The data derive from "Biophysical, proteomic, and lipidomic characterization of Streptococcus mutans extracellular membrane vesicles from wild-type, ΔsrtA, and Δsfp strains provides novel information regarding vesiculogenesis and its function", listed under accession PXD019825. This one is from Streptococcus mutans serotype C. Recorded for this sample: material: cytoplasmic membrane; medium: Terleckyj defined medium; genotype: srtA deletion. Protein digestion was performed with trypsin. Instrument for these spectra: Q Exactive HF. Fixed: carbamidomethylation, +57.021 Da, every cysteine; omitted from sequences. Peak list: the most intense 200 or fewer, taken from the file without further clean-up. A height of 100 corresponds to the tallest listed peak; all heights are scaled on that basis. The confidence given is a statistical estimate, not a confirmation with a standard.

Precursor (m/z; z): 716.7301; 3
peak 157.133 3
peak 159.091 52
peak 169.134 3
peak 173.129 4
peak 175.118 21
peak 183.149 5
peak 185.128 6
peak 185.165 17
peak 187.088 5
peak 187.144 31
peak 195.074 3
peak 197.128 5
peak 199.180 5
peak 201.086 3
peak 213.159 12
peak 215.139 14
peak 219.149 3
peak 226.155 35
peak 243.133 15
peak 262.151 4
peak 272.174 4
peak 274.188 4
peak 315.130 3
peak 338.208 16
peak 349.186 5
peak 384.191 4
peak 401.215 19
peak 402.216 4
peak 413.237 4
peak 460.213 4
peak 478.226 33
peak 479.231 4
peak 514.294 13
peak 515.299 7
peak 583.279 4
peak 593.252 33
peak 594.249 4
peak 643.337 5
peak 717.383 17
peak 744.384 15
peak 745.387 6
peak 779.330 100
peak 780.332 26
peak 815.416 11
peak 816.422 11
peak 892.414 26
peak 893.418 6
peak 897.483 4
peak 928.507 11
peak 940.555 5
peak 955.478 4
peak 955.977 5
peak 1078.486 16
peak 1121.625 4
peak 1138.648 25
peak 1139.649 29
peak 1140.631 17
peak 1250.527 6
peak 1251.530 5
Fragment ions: 175.118 y1, 197.128 a2, 338.208 b3, 384.191 y3-NH3, 401.215 y3, 402.216 y3 isotope, 514.294 y4, 515.299 y4 isotope, 643.337 y5, 744.384 y6, 745.387 y6 isotope, 815.416 y7, 816.422 y7 isotope, 897.483 y16-NH3²⁺, 928.507 y8, 1121.625 y10-NH3, 1138.648 y10, 1139.649 y10 isotope
Rank 1: [Gln->pyro-Glu]-QIIEFGNPKPLLATEIPER, probability 99%
Mods: cyclisation to pyroglutamate on the N-terminus
Formula: C99H158N24O29
Calculated monoisotopic mass: 2147.1627 Da
Precursor mass error: +2.7 ppm
Explained intensity: 28%
Backbone bonds with an ion: 9 of 18
Protein match: Universal stress protein (IGS65_009305, A0AAX1K329)
Species: Streptococcus mutans
Precursor neutral mass: 2147.168 Da
Residues whose order the peaks leave open: Q1-I3, E4-K9, P10-L11, P17-E18
Probably co-isolated: VLAEMTQQGDWIWDESSR (3+, m/z 717.67): 213.159 b2, 262.151 y2, 413.237 b4, 478.226 y4, 593.252 y5, 779.330 y6, 892.414 y7, 1078.486 y8